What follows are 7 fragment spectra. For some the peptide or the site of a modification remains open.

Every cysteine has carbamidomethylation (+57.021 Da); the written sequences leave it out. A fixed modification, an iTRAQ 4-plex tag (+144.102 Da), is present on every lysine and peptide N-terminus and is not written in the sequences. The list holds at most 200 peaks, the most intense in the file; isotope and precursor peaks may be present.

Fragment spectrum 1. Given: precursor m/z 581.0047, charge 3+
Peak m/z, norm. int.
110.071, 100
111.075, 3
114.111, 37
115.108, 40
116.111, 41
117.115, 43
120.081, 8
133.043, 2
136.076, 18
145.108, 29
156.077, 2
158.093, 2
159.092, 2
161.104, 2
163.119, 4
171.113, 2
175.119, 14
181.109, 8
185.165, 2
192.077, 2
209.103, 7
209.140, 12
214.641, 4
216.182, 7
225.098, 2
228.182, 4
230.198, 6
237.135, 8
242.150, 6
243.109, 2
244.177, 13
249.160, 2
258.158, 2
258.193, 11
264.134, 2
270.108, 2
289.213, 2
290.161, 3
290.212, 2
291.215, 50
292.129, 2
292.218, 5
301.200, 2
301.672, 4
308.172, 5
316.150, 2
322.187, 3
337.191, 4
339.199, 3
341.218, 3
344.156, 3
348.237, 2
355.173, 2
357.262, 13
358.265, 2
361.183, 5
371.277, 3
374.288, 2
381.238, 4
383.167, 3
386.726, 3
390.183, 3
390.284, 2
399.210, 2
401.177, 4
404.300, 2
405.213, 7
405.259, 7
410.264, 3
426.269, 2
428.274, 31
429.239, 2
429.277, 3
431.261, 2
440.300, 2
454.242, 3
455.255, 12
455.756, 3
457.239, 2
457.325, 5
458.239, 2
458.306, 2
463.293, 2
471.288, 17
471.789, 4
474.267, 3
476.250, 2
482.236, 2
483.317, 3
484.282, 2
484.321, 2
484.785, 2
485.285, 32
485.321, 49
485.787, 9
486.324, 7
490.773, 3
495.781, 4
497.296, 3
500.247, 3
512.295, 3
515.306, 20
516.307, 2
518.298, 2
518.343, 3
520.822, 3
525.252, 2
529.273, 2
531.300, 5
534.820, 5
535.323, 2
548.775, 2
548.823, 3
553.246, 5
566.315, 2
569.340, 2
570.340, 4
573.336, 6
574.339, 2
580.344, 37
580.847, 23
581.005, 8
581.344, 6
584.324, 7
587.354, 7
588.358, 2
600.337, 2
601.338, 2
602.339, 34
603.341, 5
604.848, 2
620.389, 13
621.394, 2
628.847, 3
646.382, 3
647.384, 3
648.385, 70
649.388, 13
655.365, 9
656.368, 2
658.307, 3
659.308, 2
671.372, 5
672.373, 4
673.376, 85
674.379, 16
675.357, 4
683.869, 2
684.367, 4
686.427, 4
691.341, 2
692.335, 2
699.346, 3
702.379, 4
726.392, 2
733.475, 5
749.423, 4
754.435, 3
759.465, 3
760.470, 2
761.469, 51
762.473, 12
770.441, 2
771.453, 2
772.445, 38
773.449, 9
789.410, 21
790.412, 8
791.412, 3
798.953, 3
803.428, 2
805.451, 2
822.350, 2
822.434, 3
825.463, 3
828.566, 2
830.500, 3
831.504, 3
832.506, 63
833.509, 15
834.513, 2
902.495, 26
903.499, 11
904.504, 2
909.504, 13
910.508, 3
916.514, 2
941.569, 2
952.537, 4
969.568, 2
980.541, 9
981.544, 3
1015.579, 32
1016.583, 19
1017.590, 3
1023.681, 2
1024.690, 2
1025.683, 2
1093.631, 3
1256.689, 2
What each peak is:
ion	m/z
y1	291.22
y2	428.27
y2 2+	214.64
y3	515.31
y3 2+	258.16
y4	602.34
y4 2+	301.67
y5	673.38
y5 2+	337.19
y6	772.45
y6 2+	386.73
y7	909.50
y7 2+	455.26
y8	980.54
y8 2+	490.77
y9	1093.63
y10	1256.69
y10 2+	628.85
y12 2+	749.42
b1	244.18
b2	357.26
b3	485.32
b4	648.39
b5	761.47
b6	832.51
b7	969.57
b7 2+	485.29
b8 2+	534.82
b9 2+	570.34
y2-H2O	410.26
y3-H2O	497.30
y4-H2O	584.32
y5-H2O	655.37
y6-H2O	754.44
y11-H2O 2+	683.87
y11-NH3 2+	684.37
b7-NH3	952.54
b10-H2O 2+	604.85
a1	216.18
a3	457.33
a4	620.39
a5	733.48
a7	941.57
prec 3+	581.01
int(VA)	171.11
int(AH-CO)	181.11
int(AH)	209.10
int(HV-CO)	209.14
int(SH)	225.10
int(HV)	237.14
int(IQ)	242.15
int(QY-CO)	264.13
int(QY)	292.13
int(AHV)	308.17
int(LAH)	322.19
int(ASSH)	383.17
int(IQY)	405.21
int(QYLA)	476.25
int(IQYL)	518.30
Imm-H	110.07
Imm-Y	136.08
whole tag	145.11
tag reporter	114.11
tag reporter	115.11
tag reporter	116.11
tag reporter	117.12
Imm-H M+1	111.08
y1 M+1	292.22
b2 M+1	358.27
y2 M+1	429.28
y7 2+ M+1	455.76
b7 2+ M+1	485.79
b3 M+1	486.32
y3 M+1	516.31
b8 2+ M+1	535.32
prec 3+ M+1	581.34
y4 M+1	603.34
a4 M+1	621.39
b4 M+1	649.39
y5-H2O M+1	656.37
y5 M+1	674.38
b5 M+1	762.47
y6 M+1	773.45
b6 M+1	833.51
b6 M+2	834.51
y7 M+1	910.51
y8 M+1	981.54
Best candidate: VIQYLAHVASSHK
Estimated confidence: secure

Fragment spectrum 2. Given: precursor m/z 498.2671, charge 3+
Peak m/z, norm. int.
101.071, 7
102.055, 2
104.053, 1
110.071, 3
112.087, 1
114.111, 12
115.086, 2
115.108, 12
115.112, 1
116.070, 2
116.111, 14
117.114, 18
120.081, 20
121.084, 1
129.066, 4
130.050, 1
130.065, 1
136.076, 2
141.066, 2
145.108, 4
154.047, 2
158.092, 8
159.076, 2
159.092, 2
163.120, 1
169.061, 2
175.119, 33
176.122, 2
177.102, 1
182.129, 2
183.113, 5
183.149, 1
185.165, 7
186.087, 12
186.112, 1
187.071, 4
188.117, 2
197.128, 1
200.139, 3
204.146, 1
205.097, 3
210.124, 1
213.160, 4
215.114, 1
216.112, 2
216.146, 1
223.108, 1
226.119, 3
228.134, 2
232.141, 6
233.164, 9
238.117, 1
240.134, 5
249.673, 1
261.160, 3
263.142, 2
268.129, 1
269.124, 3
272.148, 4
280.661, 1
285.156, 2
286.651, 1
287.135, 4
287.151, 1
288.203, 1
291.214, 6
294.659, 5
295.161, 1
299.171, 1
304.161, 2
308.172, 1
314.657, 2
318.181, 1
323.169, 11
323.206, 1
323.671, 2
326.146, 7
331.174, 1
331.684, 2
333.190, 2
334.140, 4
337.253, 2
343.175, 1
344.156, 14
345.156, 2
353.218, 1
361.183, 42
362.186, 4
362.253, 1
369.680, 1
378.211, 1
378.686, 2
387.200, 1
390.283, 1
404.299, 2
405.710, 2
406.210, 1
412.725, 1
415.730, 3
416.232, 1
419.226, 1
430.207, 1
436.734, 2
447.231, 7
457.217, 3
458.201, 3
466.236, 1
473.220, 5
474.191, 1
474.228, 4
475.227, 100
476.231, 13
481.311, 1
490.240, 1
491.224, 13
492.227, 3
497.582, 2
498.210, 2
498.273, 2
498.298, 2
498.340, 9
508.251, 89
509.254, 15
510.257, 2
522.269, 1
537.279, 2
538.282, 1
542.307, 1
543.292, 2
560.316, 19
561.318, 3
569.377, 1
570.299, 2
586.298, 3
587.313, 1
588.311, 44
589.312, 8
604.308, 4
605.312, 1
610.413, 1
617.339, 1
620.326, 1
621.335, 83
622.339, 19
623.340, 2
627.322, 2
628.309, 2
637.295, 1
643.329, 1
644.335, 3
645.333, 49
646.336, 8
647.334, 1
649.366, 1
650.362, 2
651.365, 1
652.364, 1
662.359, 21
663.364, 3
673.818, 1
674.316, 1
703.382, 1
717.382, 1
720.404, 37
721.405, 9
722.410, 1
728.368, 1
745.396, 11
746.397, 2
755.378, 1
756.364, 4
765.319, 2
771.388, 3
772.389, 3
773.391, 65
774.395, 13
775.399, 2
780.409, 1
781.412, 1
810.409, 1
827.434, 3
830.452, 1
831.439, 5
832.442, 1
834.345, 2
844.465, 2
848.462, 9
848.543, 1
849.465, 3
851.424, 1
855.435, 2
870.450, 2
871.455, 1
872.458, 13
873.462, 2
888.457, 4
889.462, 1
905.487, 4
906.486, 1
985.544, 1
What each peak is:
ion	m/z
y1	175.12
y6	645.33
y6 2+	323.17
y8	872.46
y8 2+	436.73
b1	308.17
b3	522.27
b4	621.34
b6	848.46
y1-NH3	158.09
y3-NH3	387.20
y6-H2O	627.32
y6-NH3	628.31
y6-NH3 2+	314.66
y8-NH3	855.44
b6-H2O	830.45
b6-NH3	831.44
int(GTQ-H2O)	269.12
int(GTQ)	287.14
Imm-Q	101.07
Imm-R-NH3	112.09
Imm-Y	136.08
whole tag	145.11
tag reporter	114.11
tag reporter	115.11
tag reporter	115.11
tag reporter	116.11
tag reporter	117.11
y1 M+1	176.12
y6 2+ M+1	323.67
b4 M+1	622.34
b4 M+2	623.34
y6 M+1	646.34
y6 M+2	647.33
b6-NH3 M+1	832.44
b6 M+1	849.47
y8 M+1	873.46
Best candidate: YVDVLNPSGTQR
Estimated confidence: favoured

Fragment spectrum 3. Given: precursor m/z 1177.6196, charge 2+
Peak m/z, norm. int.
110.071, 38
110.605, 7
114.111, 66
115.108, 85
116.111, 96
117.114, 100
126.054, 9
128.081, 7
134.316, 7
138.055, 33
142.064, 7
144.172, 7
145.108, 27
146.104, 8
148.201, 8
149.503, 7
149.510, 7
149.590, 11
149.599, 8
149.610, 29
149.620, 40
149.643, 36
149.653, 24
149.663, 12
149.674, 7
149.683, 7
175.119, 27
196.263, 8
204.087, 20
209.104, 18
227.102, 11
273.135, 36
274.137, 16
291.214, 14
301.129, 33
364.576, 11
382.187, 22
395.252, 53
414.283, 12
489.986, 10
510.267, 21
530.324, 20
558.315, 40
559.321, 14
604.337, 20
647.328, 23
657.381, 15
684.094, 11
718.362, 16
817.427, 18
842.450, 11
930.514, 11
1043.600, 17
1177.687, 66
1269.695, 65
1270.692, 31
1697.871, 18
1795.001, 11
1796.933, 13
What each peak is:
ion	m/z
y1	175.12
y4	510.27
y5	647.33
y6	718.36
y7	817.43
y8	930.51
y9	1043.60
y11	1269.70
y15	1697.87
y16	1796.93
b2	395.25
b3	558.32
b4	657.38
a3	530.32
int(AH)	209.10
int(EP)	227.10
int(HY-CO)	273.14
int(HY)	301.13
Imm-H	110.07
whole tag	145.11
tag reporter	114.11
tag reporter	115.11
tag reporter	116.11
tag reporter	117.11
int(HY-CO) M+1	274.14
b3 M+1	559.32
y11 M+1	1270.69
Best candidate: IHYVGQNEPELLVAHAYTR
Estimated confidence: secure

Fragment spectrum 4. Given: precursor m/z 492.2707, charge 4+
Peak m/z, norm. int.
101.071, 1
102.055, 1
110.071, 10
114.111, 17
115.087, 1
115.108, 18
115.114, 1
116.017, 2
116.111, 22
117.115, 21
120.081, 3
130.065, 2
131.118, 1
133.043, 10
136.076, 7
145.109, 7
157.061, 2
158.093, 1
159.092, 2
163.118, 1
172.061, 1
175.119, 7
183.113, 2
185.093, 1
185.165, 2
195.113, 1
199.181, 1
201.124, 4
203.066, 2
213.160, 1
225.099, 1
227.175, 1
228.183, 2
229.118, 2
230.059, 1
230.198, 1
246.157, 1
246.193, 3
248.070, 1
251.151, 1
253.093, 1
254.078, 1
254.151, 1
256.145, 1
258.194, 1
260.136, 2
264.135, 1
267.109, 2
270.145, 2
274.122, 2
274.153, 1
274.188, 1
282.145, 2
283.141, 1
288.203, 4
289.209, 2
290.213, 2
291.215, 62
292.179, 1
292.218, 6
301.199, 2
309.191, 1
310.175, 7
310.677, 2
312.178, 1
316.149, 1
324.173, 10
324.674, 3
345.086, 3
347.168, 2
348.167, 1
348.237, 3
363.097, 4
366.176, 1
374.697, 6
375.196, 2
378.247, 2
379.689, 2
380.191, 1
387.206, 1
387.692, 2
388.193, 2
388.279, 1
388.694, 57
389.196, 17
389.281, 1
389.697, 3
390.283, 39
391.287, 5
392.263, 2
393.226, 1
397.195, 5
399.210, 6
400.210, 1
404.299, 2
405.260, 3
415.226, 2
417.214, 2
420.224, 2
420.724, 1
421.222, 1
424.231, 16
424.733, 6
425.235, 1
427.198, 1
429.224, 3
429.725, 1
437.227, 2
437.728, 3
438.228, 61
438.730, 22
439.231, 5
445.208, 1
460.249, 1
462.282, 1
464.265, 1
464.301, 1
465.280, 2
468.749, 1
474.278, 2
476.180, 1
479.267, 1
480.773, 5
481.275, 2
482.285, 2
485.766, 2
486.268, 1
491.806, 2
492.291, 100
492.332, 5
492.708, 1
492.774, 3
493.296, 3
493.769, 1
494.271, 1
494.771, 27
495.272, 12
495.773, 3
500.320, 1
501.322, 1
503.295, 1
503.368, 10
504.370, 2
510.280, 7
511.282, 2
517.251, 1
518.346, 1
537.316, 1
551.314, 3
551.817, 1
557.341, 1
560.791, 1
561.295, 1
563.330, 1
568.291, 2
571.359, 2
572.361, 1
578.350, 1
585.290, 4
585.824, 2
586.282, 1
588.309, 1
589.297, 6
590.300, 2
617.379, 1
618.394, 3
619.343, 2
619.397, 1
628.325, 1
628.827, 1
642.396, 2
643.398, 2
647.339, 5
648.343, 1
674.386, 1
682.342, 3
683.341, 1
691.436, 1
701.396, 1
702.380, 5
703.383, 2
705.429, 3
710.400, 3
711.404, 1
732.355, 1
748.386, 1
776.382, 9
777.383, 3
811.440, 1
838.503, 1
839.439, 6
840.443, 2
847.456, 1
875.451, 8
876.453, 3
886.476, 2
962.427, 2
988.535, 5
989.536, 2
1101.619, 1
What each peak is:
ion	m/z
y1	291.22
y2	390.28
y3	503.37
y4	618.39
y5	705.43
y12 4+	393.23
b1	260.14
b2	397.20
b3	510.28
b4	647.34
b4 2+	324.17
b5	776.38
b5 2+	388.69
b6	875.45
b6 2+	438.23
b7	988.54
b7 2+	494.77
b8	1101.62
b8 2+	551.31
b9 3+	421.22
b11 2+	732.36
y1-NH3	274.19
y6-H2O 2+	424.23
y7-H2O 2+	480.77
y8-H2O 2+	537.32
b5-H2O 2+	379.69
b6-H2O 2+	429.22
b7-H2O 2+	485.77
a3	482.29
a4	619.34
a5	748.39
a6	847.46
int(VL-CO)	185.17
int(LL-CO)	199.18
int(EV-CO)	201.12
int(SD)	203.07
int(VL)	213.16
int(LL)	227.18
int(EV)	229.12
int(CS-H2O)	230.06
int(CS)	248.07
int(HL)	251.15
int(HE)	267.11
int(LC)	274.12
int(SDL)	316.15
int(CSD-H2O)	345.09
int(HEV-H2O)	348.17
int(CSD)	363.10
int(HEV)	366.18
int(LHE)	380.19
int(LLC)	387.21
int(LCSD)	476.18
int(HLHE)	517.25
Imm-E	102.06
Imm-H	110.07
Imm-C(cam)	133.04
whole tag	145.11
tag reporter	114.11
tag reporter	115.11
tag reporter	115.11
tag reporter	116.11
tag reporter	117.12
y1 M+1	292.22
b4 2+ M+1	324.67
b5 2+ M+1	389.20
b5 2+ M+2	389.70
y2 M+1	391.29
y6-H2O 2+ M+1	424.73
y6-H2O 2+ M+2	425.24
b6-H2O 2+ M+1	429.73
b6 2+ M+1	438.73
b6 2+ M+2	439.23
y7-H2O 2+ M+1	481.28
b7-H2O 2+ M+1	486.27
b7 2+ M+1	495.27
b7 2+ M+2	495.77
y3 M+1	504.37
b3 M+1	511.28
b8 2+ M+1	551.82
y4 M+1	619.40
b4 M+1	648.34
b5 M+1	777.38
b6 M+1	876.45
b7 M+1	989.54
Best candidate: DHLHEVLLCSDLVK
Estimated confidence: secure

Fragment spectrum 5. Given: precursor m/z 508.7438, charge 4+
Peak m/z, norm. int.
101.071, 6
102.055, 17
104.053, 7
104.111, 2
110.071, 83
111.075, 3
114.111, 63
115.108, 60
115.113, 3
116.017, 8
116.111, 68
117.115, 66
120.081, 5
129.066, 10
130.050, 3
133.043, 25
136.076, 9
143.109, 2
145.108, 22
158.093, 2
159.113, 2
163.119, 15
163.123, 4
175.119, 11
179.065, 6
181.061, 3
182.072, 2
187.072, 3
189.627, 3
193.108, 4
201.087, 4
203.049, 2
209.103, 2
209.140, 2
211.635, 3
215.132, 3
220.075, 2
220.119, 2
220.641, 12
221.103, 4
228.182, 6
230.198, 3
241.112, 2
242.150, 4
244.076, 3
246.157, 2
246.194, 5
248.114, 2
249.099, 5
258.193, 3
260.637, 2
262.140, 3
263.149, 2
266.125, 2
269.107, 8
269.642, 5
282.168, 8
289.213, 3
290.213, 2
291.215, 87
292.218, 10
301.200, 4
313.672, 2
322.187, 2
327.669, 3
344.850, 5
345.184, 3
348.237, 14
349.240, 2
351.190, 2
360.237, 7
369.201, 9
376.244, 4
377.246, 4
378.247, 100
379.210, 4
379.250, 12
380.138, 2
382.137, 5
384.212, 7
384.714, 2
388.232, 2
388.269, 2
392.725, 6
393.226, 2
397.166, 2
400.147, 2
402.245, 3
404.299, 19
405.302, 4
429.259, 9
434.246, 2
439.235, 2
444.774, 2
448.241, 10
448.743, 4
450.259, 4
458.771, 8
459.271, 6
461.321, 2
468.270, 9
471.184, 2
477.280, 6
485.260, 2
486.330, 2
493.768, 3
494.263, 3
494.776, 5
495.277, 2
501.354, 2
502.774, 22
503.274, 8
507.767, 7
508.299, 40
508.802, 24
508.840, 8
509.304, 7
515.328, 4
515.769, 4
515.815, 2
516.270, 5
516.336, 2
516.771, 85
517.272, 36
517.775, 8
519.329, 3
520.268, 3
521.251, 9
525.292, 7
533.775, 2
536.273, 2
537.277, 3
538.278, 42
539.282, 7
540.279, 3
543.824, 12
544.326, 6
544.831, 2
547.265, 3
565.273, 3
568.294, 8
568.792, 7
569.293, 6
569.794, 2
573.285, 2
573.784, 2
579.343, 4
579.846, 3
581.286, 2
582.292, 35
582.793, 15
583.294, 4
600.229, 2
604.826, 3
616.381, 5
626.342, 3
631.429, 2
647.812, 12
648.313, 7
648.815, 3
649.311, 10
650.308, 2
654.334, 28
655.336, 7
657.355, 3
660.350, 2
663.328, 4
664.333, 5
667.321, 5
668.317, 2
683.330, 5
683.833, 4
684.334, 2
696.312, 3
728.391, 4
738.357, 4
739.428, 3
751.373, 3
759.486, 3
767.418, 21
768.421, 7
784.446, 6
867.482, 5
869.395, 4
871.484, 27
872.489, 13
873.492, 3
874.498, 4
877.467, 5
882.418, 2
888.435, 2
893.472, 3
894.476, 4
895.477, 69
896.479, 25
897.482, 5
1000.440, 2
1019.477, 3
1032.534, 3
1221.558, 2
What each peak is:
ion	m/z
y1	291.22
y2	378.25
y2 2+	189.63
y3	538.28
y3 2+	269.64
y4	667.32
y5	738.36
y6	869.40
y7	1000.44
b1	282.17
b2	369.20
b3	468.27
b4	525.29
b4 2+	263.15
b5	654.33
b5 2+	327.67
b6	767.42
b6 2+	384.21
b7	895.48
b7 2+	448.24
b8	1032.53
b8 2+	516.77
b8 3+	344.85
b9 2+	582.29
b10 2+	647.81
b11 2+	683.33
y2-H2O	360.24
y3-H2O	520.27
y3-NH3	521.25
y3-H2O 2+	260.64
y4-H2O	649.31
b2-H2O	351.19
b3-H2O	450.26
b7-H2O	877.47
b7-H2O 2+	439.24
b9-H2O 2+	573.29
a5	626.34
a7	867.48
int(GE)	187.07
int(AE)	201.09
int(HM-CO)	241.11
int(LQ)	242.15
int(QH)	266.13
int(HM)	269.11
int(LQH)	379.21
int(QHM)	397.17
int(HMM)	400.15
int(HMMA)	471.18
Imm-Q	101.07
Imm-E	102.06
Imm-M	104.05
Imm-H	110.07
Imm-C(cam)	133.04
whole tag	145.11
tag reporter	114.11
tag reporter	115.11
tag reporter	115.11
tag reporter	116.11
tag reporter	117.12
Imm-H M+1	111.08
y1 M+1	292.22
b8 3+ M+1	345.18
y2 M+1	379.25
b6 2+ M+1	384.71
b7 2+ M+1	448.74
b8 2+ M+1	517.27
b8 2+ M+2	517.78
y3 M+1	539.28
b9-H2O 2+ M+1	573.78
b9 2+ M+1	582.79
b9 2+ M+2	583.29
b10 2+ M+1	648.31
b10 2+ M+2	648.82
b5 M+1	655.34
b11 2+ M+1	683.83
b11 2+ M+2	684.33
b6 M+1	768.42
b7 M+1	896.48
b7 M+2	897.48
Best candidate: HSVGELQHMMAECSK
Estimated confidence: secure

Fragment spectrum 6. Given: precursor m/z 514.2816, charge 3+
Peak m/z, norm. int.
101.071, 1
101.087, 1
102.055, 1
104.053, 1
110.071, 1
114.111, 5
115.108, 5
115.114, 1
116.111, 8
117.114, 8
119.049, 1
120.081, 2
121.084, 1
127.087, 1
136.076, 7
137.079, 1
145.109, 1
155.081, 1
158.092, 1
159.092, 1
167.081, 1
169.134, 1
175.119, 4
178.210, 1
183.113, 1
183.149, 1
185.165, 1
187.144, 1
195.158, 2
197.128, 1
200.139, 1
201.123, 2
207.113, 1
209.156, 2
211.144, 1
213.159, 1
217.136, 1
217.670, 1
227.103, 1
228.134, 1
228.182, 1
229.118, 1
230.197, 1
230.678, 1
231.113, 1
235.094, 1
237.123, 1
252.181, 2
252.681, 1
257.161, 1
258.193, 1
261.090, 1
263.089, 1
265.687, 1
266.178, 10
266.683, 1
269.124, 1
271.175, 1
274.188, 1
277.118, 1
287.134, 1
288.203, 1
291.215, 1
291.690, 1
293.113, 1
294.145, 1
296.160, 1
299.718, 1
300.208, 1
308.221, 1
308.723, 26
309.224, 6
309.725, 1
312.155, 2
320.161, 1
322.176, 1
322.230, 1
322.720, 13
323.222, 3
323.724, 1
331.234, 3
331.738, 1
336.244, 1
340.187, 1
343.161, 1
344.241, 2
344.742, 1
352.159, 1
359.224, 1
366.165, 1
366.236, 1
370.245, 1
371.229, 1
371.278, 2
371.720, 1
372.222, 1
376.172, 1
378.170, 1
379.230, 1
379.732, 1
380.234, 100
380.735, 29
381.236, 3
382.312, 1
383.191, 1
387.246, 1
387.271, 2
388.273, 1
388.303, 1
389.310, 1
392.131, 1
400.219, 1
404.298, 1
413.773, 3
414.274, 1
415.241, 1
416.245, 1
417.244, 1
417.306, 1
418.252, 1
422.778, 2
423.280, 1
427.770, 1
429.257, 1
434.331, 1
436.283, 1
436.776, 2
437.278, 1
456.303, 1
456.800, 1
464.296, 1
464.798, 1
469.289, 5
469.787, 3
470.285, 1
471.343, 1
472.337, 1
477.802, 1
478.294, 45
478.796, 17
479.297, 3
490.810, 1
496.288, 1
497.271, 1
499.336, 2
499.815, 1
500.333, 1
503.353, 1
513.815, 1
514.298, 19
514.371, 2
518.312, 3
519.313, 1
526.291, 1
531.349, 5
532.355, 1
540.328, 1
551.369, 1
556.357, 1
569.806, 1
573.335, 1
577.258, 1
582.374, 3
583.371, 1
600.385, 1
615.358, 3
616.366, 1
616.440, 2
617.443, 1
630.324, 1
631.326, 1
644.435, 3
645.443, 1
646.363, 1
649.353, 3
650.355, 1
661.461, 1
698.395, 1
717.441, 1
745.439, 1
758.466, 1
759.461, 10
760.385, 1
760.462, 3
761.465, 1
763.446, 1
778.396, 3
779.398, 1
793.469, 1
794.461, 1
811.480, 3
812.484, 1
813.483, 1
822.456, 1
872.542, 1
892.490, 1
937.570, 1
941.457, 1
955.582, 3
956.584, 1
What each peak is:
ion	m/z
y1	175.12
y2	274.19
y3	387.27
y4	518.31
y5	649.35
y6	778.40
y7	941.46
b1	258.19
b2	371.28
b3	499.34
b4	600.39
b5	763.45
b6	892.49
y1-NH3	158.09
y2-NH3	257.16
y3-NH3	370.25
y6-H2O	760.39
b4-H2O	582.37
b5-H2O	745.44
a1	230.20
a3	471.34
Imm-Q	101.07
Imm-E	102.06
Imm-M	104.05
Imm-Y	136.08
whole tag	145.11
tag reporter	114.11
tag reporter	115.11
tag reporter	115.11
tag reporter	116.11
tag reporter	117.11
Imm-Y M+1	137.08
y3 M+1	388.27
y4 M+1	519.31
y5 M+1	650.36
y6 M+1	779.40
Best candidate: IIQTYEMMIVR
Estimated confidence: probable

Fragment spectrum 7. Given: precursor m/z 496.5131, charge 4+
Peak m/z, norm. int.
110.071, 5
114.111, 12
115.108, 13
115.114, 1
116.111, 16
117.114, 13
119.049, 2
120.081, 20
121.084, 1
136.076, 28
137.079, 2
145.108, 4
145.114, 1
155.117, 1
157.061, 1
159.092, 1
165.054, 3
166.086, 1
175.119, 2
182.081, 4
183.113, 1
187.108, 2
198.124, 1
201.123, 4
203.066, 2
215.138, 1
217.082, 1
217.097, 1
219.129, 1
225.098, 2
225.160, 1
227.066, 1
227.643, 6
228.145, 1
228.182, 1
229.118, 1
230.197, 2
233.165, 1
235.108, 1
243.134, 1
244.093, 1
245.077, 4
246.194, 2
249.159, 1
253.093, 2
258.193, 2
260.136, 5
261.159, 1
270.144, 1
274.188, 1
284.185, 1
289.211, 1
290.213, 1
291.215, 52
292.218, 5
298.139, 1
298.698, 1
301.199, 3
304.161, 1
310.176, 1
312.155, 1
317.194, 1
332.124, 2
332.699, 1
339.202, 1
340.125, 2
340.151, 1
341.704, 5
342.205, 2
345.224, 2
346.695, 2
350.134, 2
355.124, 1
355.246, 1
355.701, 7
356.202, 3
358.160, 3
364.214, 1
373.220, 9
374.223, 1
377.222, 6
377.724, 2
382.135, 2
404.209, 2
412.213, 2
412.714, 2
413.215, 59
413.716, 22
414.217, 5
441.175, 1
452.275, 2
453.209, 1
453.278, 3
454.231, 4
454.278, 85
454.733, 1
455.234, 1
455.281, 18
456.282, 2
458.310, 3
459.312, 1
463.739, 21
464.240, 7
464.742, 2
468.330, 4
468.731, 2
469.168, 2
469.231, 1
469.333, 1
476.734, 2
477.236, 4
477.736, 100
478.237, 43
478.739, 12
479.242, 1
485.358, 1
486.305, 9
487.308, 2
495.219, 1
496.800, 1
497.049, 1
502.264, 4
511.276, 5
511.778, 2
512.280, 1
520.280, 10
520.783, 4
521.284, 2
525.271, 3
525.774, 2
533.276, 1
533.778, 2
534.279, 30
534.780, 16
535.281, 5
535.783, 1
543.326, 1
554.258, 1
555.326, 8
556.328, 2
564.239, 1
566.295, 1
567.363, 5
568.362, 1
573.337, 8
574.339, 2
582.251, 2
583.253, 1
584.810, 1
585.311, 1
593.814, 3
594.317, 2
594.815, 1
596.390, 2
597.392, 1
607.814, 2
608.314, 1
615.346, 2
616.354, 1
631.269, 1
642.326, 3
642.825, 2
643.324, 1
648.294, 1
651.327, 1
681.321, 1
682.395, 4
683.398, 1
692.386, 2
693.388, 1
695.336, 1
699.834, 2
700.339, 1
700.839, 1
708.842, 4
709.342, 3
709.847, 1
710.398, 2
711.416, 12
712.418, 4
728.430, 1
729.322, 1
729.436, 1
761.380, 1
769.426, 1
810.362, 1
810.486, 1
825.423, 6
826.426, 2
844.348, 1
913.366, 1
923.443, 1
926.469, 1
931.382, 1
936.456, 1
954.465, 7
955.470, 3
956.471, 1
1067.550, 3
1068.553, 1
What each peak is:
ion	m/z
y1	291.22
y2	454.28
y2 2+	227.64
y3	567.36
y3 2+	284.19
y4	682.40
y5	769.43
b1	260.14
b2	373.22
b3	486.31
b4	573.34
b5	710.40
b5 2+	355.70
b6	825.42
b6 2+	413.22
b7	954.47
b7 2+	477.74
b8	1067.55
b8 2+	534.28
b9 2+	607.81
b10 2+	651.33
b11 2+	708.84
y1-NH3	274.19
y2-NH3 2+	219.13
b4-H2O	555.33
b5-H2O	692.39
b5-H2O 2+	346.70
b6-H2O 2+	404.21
b7-H2O	936.46
b7-H2O 2+	468.73
b8-H2O 2+	525.27
b10-H2O 2+	642.33
b11-H2O 2+	699.83
a2	345.22
a3	458.31
a7	926.47
int(IS-H2O)	183.11
int(IS)	201.12
int(SD)	203.07
int(EL-CO)	215.14
int(DE-CO)	217.08
int(FS-H2O)	217.10
int(SH)	225.10
int(DE-H2O)	227.07
int(DI)	229.12
int(LF-CO)	233.17
int(FS)	235.11
int(EL)	243.13
int(DE)	245.08
int(HD)	253.09
int(LF)	261.16
int(FSD-H2O)	332.12
int(SHD)	340.13
int(DEL-H2O)	340.15
int(FSD)	350.13
int(DEL)	358.16
int(HDE)	382.14
int(ISHD)	453.21
int(SHDE)	469.17
int(ELFS)	477.24
int(HDEL)	495.22
Imm-H	110.07
Imm-F	120.08
Imm-Y	136.08
whole tag	145.11
tag reporter	114.11
tag reporter	115.11
tag reporter	115.11
tag reporter	116.11
tag reporter	117.11
Imm-F M+1	121.08
Imm-Y M+1	137.08
y2 2+ M+1	228.15
y1 M+1	292.22
b5 2+ M+1	356.20
b2 M+1	374.22
b6 2+ M+1	413.72
b6 2+ M+2	414.22
y2 M+1	455.28
y2 M+2	456.28
a3 M+1	459.31
b7-H2O 2+ M+1	469.23
b7 2+ M+1	478.24
b7 2+ M+2	478.74
b7 2+ M+3	479.24
b3 M+1	487.31
b8-H2O 2+ M+1	525.77
b8 2+ M+1	534.78
b8 2+ M+2	535.28
b8 2+ M+3	535.78
b4-H2O M+1	556.33
y3 M+1	568.36
b4 M+1	574.34
b9 2+ M+1	608.31
b10-H2O 2+ M+1	642.83
b10-H2O 2+ M+2	643.32
y4 M+1	683.40
b5-H2O M+1	693.39
b11-H2O 2+ M+1	700.34
b11-H2O 2+ M+2	700.84
b11 2+ M+1	709.34
b11 2+ M+2	709.85
b6 M+1	826.43
b7 M+1	955.47
b7 M+2	956.47
b8 M+1	1068.55
Best candidate: DLISHDELFSDIYK
Estimated confidence: secure

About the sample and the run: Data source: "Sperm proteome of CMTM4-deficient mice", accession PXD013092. Sample source (organism): Mus musculus. Recorded for this sample: material: sperm; itraq mix: Cmtm4 knockout and wild type. The digestion used trypsin. The mass spectrometer used for acquisition was Q Exactive.